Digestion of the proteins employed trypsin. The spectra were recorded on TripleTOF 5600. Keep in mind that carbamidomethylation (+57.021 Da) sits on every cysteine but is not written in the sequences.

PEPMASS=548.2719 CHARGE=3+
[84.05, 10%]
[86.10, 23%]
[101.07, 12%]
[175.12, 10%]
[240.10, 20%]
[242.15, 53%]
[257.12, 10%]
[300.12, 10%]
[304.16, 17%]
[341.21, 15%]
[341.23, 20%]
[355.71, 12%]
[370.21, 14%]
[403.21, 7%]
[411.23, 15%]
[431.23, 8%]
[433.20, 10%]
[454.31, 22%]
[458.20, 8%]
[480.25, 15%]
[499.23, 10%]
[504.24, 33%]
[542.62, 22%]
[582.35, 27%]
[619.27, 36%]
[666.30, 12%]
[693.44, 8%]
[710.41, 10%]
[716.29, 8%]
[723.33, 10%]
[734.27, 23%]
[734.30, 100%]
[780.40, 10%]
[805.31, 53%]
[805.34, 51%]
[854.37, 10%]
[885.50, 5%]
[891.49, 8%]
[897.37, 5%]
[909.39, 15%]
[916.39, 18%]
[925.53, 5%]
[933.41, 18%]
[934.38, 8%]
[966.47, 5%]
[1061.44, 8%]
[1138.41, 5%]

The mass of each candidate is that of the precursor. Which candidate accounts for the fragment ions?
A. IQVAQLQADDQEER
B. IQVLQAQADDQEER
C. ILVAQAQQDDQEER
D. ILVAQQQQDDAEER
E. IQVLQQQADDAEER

Answer: E, IQVLQQQADDAEER.

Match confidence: 99%
Peak labels: 175.12 -> y1, 304.16 -> y2, 433.20 -> y3, 504.24 -> y4, 619.27 -> y5, 734.30 -> y6, 805.34 -> y7, 933.41 -> y8, 1061.44 -> y9, 242.15 -> b2, 454.31 -> b4, 582.35 -> b5, 710.41 -> b6, 716.29 -> y6-H2O, 458.20 -> y8-H2O(2+), 891.49 -> b8-H2O, 84.05 -> imm. E-H2O, 86.10 -> imm. L/I